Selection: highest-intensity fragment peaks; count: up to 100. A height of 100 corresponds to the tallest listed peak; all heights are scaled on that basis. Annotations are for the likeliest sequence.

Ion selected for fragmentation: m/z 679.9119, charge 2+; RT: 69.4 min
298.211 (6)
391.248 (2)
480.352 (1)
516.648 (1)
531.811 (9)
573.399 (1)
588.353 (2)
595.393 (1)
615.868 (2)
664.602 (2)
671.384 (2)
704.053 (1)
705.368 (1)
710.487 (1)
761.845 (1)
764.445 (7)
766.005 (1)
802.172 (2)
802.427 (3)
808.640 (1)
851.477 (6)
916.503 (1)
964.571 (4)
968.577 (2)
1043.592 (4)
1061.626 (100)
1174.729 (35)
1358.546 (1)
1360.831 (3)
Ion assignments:
y3 +MLK 391.248
y6 +PYL 764.445
y7 +S 851.477
y8 +L 964.571
y9 +P 1061.626
y10 +L 1174.729
b3 +ALL 298.211
b6 +PLS 595.393
b9 +PYL 968.577
y9-H2O 1043.592
parent-NH3++ 671.384
Proposed peptide: ALLPLSPYLMLK
Confidence in the match: high, 99%
Formula: C66H111N13O15S | Precursor error: +3.6 ppm | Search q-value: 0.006 | Protein match: V-set domain-containing T-cell activation inhibitor 1 (VTCN1, Q7Z7D3) | Taxon: Homo sapiens | Measured neutral mass: 1357.809 Da

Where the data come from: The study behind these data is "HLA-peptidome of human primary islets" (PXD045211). The sample comes from Homo sapiens. The study asks how interferon-alpha changes the HLA class I peptide repertoire presented by pancreatic beta cells, relevant to type 1 diabetes. This dataset holds the validation arm: HLA-I-bound peptides eluted from untreated primary human islet preparations from two non-diabetic donors, each injected twice. Recorded for this sample: material: pancreatic islets; clinical group: non-diabetic donor; treatment: none (untreated); extract: HLA class I-bound peptides (W6/32 immunoprecipitation). Which protease was used? None; the peptides were measured undigested. MS used: timsTOF SCP.